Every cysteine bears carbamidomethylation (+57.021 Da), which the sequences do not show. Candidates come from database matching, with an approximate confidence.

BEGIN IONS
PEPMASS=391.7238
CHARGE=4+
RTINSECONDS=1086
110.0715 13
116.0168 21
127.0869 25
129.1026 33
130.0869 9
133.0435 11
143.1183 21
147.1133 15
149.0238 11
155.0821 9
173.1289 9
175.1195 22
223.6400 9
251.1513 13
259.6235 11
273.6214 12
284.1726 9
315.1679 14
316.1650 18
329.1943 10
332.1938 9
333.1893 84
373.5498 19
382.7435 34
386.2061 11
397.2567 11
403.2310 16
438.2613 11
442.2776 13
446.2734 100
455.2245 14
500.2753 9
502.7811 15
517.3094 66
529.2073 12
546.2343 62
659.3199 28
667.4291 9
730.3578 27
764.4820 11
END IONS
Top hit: KECKPNSLPILHK (strong)
Precursor mass error: +3.7 ppm; Intensity explained: 12%; Bonds covered: 3 of 12; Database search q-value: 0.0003; Measured neutral mass: 1562.866 Da
Assignments: {"y1": 147.1133, "y2": 284.1726, "y3": 397.2567, "y1-H2O": 129.1026, "y1-NH3": 130.0869, "immonium H": 110.0715, "immonium C(cam)": 133.0435}
Likely interfering peptide: KEQCLALGTR/3 at m/z 392.55, with y1 175.1195, y3 333.1893, b3 386.2061, y4 446.2734, y5 517.3094, b4 546.2343, b5 659.3199, b6 730.3578

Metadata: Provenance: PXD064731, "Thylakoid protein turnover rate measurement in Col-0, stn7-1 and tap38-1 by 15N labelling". The biological material was derived from Arabidopsis thaliana. For digestion, trypsin was used. For these measurements the instrument was Orbitrap Exploris 240 and fragmentation was done by HCD.